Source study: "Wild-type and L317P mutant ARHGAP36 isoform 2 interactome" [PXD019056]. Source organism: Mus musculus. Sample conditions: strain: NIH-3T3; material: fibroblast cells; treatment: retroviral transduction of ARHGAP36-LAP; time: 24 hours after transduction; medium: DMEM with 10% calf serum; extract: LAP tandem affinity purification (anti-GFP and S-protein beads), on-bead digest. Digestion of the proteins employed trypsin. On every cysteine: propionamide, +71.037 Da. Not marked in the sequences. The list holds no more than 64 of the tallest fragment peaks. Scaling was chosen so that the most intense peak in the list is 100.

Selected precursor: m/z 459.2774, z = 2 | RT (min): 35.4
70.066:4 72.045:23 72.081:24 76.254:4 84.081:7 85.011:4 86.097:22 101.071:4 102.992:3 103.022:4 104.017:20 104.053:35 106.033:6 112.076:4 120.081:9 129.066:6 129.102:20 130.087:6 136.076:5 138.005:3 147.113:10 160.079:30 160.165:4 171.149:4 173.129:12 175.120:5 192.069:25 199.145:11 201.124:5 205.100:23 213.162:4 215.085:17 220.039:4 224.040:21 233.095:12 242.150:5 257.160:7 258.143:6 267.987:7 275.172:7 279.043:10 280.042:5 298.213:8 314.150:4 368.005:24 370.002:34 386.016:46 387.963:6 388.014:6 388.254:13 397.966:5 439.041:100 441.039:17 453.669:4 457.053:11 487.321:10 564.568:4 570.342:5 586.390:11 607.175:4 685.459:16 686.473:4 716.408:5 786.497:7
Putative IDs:
1. MTVVVLQK | 0.99
Modified residues: none
Elemental formula: C41H76N10O11S
Monoisotopic mass: 916.5416 Da
Bond coverage: 7 of 7
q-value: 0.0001
Organism: Mus musculus
Peaks accounted for: 72.081: Imm-V, 84.081: Imm-K-NH3, 86.097: Imm-L/I, 101.071: Imm-Q, 104.053: Imm-M, 129.102: y1-H2O, 130.087: y1-NH3, 147.113: y1, 205.100: a2, 215.085: b2-H2O, 233.095: b2, 257.160: y2-H2O, 258.143: y2-NH3, 275.172: y2, 298.213: int. VVV, 314.150: b3-H2O, 388.254: y3, 487.321: y4, 586.390: y5, 685.459: y6, 786.497: y7